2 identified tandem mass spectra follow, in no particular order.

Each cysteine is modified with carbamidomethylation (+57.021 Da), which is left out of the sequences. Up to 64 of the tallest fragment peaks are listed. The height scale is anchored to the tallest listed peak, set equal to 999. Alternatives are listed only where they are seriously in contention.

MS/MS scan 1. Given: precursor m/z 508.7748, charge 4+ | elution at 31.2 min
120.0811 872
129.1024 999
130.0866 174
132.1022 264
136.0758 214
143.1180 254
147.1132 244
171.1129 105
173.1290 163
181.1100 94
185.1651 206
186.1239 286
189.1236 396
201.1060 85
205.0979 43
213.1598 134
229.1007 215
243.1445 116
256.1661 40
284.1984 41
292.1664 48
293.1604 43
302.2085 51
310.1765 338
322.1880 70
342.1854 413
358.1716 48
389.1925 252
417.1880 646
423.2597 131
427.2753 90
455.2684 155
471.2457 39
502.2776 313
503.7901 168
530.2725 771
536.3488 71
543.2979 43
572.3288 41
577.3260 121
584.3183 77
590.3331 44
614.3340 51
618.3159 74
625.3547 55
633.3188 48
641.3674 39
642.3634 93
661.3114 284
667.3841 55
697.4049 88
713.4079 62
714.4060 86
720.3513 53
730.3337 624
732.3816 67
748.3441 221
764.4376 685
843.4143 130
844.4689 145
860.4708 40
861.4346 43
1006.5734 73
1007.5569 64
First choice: EPAHLMSLFGGKPMIIYK (prob. 90%)
Bonds covered: 8 of 17
Precursor neutral mass: 2031.070 Da
Ions assigned: 147.1132 is y1 +K; 310.1765 is y2 +Y; 423.2597 is y3 +I; 536.3488 is y4 +I; 667.3841 is y5 +M; 764.4376 is y6 +P; 1006.5734 is y9 +GGK; 503.7901 is y9^2; 577.3260 is y10^2 +F; 129.1024 is y1-H2O; 130.0866 is y1-NH3; 292.1664 is y2-H2O; 625.3547 is y11-NH3^2; 417.1880 is b4-H2O; 530.2725 is b5-H2O; 661.3114 is b6-H2O; 748.3441 is b7-H2O; 861.4346 is b8-H2O; 186.1239 is internal-GK; 201.1060 is internal-PM-CO; 205.0979 is internal-FG; 229.1007 is internal-PM; 243.1445 is internal-GGK; 322.1880 is internal-AHL; 342.1854 is internal-PMI; 455.2684 is internal-PMII; 120.0811 is imm. F; 136.0758 is imm. Y

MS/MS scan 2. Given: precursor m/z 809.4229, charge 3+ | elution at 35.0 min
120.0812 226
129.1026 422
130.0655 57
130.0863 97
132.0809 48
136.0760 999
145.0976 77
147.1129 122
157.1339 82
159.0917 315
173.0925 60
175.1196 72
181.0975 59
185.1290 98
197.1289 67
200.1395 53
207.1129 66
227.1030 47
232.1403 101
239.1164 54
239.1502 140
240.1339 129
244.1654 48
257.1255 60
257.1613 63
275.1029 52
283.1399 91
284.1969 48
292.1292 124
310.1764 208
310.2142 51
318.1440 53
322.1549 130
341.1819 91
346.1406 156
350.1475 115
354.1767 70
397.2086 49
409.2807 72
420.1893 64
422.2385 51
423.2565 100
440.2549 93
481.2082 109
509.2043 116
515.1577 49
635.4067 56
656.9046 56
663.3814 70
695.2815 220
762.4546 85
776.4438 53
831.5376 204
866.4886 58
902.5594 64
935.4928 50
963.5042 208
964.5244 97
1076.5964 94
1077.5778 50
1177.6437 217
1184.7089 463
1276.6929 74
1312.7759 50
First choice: [-17.0265]-QYAYWYQQKPGQAPVLVIYK (prob. 99%)
Bonds covered: 12 of 19
Precursor neutral mass: 2425.247 Da
Ions assigned: 147.1129 is y1 +K; 310.1764 is y2 +Y; 423.2565 is y3 +I; 635.4067 is y5 +LV; 831.5376 is y7 +PV; 902.5594 is y8 +A; 1184.7089 is y11 +PGQ; 1312.7759 is y12 +K; 656.9046 is y12^2; 866.4886 is y15^2 +YQQ; 1076.5964 is y18^2 +AYW; 275.1029 is b2 +[-17.0265]-QY; 346.1406 is b3 +A; 509.2043 is b4 +Y; 695.2815 is b5 +W; 129.1026 is y1-H2O; 130.0863 is y1-NH3; 776.4438 is y14-NH3^2; 318.1440 is a3; 481.2082 is a4; 197.1289 is internal-PV; 257.1255 is internal-QQ; 257.1613 is internal-QK; 283.1399 is internal-PGQ; 292.1292 is internal-YQ; 310.2142 is internal-PVL; 322.1549 is internal-YW-CO; 350.1475 is internal-YW; 354.1767 is internal-PGQA; 409.2807 is internal-PVLV; 420.1893 is internal-YQQ; 136.0760 is imm. Y; 159.0917 is imm. W

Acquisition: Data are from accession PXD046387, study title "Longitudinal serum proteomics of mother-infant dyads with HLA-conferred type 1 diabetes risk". Taxonomy: Homo sapiens. Sample conditions: material: serum; clinical group: HLA-conferred type 1 diabetes risk. Enzyme used for proteolysis: trypsin. Mass spectrometer Q Exactive HF, fragmentation HCD.